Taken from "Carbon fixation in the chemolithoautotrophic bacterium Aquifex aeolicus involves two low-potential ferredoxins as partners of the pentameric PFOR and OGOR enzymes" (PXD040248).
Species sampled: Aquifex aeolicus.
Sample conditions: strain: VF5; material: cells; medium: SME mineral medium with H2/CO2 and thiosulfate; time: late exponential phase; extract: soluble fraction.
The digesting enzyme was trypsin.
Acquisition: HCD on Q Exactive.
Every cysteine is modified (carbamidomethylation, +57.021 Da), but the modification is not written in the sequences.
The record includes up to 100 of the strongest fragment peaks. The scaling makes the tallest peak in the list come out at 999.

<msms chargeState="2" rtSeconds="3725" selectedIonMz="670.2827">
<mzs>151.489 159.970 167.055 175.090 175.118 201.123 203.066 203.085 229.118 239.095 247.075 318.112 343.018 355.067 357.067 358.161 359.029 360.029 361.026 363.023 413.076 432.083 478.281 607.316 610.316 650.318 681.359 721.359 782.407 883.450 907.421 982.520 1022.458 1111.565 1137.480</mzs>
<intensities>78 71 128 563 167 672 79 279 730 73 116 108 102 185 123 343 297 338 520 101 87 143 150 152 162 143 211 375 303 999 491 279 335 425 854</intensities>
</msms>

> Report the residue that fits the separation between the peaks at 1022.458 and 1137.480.
Here the gap is 115.022, a match for aspartate (D) with its residue mass of 115.027.

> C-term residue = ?
It is arginine (R).

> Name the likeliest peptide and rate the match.
AMDDGENEGFVR
Match probability: 0.99

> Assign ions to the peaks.
175.090 = a2 | 175.118 = y1 | 203.085 = b2 | 318.112 = b3 | 478.281 = y4 | 607.316 = y5 | 721.359 = y6 | 907.421 = y8 | 1022.458 = y9 | 1137.480 = y10
Probably co-isolated: VEEVTTATTGGFK (2+), giving 229.118 = b2 | 358.161 = b3 | 610.316 = y6 | 681.359 = y7 | 782.407 = y8 | 883.450 = y9 | 982.520 = y10 | 1111.565 = y11